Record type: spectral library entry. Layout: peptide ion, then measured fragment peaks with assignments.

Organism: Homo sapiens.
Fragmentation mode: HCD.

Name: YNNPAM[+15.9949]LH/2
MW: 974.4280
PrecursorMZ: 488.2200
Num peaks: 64
110.072 16 imm. H
119.049 3
129.102 10
136.076 100 imm. Y
147.044 4
147.113 10
156.077 28 y1
169.098 3 int. PA
175.119 7
187.146 2
201.087 4
205.099 3
207.113 4
212.068 4
213.993 3
229.094 7 int. NN
233.092 35
244.166 12
249.087 4
250.120 8 a2
260.103 3 b2-H2O
261.087 22 b2-NH3
269.161 7 y2
278.114 46 b2
279.637 4
292.647 12 y5^2
299.143 3
300.642 14
303.178 3
311.639 4
316.133 15 int. PAM[+15.9949]
330.108 3
332.642 34
352.199 4 y3-CH4SO
366.178 2
370.172 3
370.674 3
375.128 3 b3-NH3
392.156 3 b3
401.219 3
416.194 14 y3
423.234 3 y4-CH4SO
428.224 9
429.217 19 int. PAM[+15.9949]L
442.996 3
453.978 4
455.970 6
464.959 21
465.955 14
469.213 3
471.195 7 b4-H2O
478.972 7
479.261 3
503.249 2
520.288 27 y5-CH4SO
530.345 3
543.256 3
555.324 3
584.286 48 y5
634.333 9 y6-CH4SO
698.332 16 y6
759.347 4
812.376 10 y7
823.341 7
ID confidence: 99%